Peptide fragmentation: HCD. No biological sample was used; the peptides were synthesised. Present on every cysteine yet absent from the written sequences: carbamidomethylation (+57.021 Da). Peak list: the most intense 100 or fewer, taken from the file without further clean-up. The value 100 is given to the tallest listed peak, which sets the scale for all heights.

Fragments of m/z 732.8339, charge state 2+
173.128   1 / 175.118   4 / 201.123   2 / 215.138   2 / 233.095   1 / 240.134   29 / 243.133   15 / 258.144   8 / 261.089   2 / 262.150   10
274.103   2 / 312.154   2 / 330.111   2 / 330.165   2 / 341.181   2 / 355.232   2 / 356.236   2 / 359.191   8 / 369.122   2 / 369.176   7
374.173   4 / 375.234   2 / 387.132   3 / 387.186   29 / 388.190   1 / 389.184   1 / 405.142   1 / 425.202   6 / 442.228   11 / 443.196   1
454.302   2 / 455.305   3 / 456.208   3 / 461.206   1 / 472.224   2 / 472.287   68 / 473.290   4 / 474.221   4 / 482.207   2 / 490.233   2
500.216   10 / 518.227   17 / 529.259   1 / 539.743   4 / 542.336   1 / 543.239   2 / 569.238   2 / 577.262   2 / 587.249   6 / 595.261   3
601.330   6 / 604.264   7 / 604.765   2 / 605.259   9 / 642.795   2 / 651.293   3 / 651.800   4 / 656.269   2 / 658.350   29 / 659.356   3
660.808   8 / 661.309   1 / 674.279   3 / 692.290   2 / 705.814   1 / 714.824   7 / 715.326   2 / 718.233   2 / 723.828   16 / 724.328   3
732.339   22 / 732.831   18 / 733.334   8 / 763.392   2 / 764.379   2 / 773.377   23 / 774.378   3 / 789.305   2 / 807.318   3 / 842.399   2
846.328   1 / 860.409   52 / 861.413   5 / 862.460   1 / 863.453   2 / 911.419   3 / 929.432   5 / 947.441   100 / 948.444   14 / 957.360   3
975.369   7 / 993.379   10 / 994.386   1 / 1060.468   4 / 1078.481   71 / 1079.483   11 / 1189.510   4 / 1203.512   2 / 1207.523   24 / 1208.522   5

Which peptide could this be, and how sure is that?
GSLEMSSDGEPLSR, 99%

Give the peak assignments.
- 175.12: y1
- 262.15: y2
- 375.23: y3
- 472.29: y4
- 601.33: y5
- 658.35: y6
- 773.38: y7
- 860.41: y8
- 947.44: y9
- 474.22: y9²⁺
- 1078.48: y10
- 539.74: y10²⁺
- 1207.52: y11
- 604.26: y11²⁺
- 660.81: y12²⁺
- 258.14: b3
- 387.19: b4
- 518.23: b5
- 605.26: b6
- 692.29: b7
- 807.32: b8
- 993.38: b10
- 1203.51: b12
- 842.40: y8-H2O
- 929.43: y9-H2O
- 1060.47: y10-H2O
- 1189.51: y11-H2O
- 595.26: y11-H2O²⁺
- 651.80: y12-H2O²⁺
- 240.13: b3-H2O
- 369.18: b4-H2O
- 500.22: b5-H2O
- 587.25: b6-H2O
- 674.28: b7-H2O
- 789.31: b8-H2O
- 846.33: b9-H2O
- 975.37: b10-H2O
- 359.19: a4
- 490.23: a5
- 577.26: a6
- 723.83: precursor-H2O²⁺
- 732.83: precursor²⁺
- 173.13: internal SL-CO
- 201.12: internal SL
- 215.14: internal LE-CO
- 233.10: internal EM-CO
- 243.13: internal LE
- 261.09: internal EM
- 312.15: internal SLE-H2O
- 330.17: internal SLE
- 374.17: internal LEM
- 461.21: internal SLEM
- 388.19: b4 iso1
- 473.29: y4 iso1
- 604.77: y11²⁺ iso1
- 659.36: y6 iso1
- 661.31: y12²⁺ iso1
- 724.33: precursor-H2O²⁺ iso1
- 733.33: precursor²⁺ iso1
- 774.38: y7 iso1
- 861.41: y8 iso1
- 948.44: y9 iso1
- 994.39: b10 iso1
- 1079.48: y10 iso1
- 1208.52: y11 iso1

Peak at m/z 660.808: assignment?
m/z 660.808: y12²⁺, the last 12 residues (LEMSSDGEPLSR), charge 2+.

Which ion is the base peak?
m/z 947.441 is due to y9, that is, the last 9 residues (SSDGEPLSR), charge 1+.

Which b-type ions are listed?
b3, b4, b5, b6, b7, b8, b10 and b12.

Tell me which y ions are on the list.
y1, y2, y3, y4, y5, y6, y7, y8, y9, y10, y11 and y12.